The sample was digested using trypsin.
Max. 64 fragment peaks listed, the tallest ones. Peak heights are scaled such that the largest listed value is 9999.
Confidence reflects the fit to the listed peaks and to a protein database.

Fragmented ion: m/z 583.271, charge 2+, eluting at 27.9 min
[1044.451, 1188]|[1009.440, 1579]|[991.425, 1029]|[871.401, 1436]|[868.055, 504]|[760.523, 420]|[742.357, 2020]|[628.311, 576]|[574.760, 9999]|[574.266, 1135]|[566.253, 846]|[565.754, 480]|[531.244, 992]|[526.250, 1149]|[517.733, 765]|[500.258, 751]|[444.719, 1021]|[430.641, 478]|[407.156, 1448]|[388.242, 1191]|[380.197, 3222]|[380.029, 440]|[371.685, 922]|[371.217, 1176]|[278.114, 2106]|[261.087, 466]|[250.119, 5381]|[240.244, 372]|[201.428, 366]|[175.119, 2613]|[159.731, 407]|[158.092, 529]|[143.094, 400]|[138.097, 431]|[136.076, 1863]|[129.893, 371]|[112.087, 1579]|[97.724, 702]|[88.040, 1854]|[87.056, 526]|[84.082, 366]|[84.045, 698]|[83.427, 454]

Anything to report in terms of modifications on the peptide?
None.

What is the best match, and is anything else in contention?
- NYENQEGRR (prob. 0.99)

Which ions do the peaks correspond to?
  84.045 imm(E-H2O)
  87.056 a1
  112.087 imm(R-NH3)
  136.076 imm(Y)
  158.092 y1-NH3
  175.119 y1
  250.119 a2
  261.087 b2-NH3
  278.114 b2
  371.217 y3-NH3
  371.685 y6-NH3²⁺
  380.197 y6²⁺
  388.242 y3
  407.156 b3
  444.719 y7²⁺
  500.258 y4-NH3
  517.733 y8-NH3²⁺
  526.250 y8²⁺
  574.266 precursor-H2O²⁺
  574.760 precursor-NH3²⁺
  628.311 y5-NH3
  742.357 y6-NH3
  871.401 y7-NH3
  991.425 b8

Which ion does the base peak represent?
The peak at m/z 574.760 is precursor-NH3²⁺: the whole peptide after loss of ammonia.

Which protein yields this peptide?
Single-stranded DNA-binding protein (ssb_2, A0A0Z0SL74), residues 81 to 89; it is shared, with other genes numbering 2.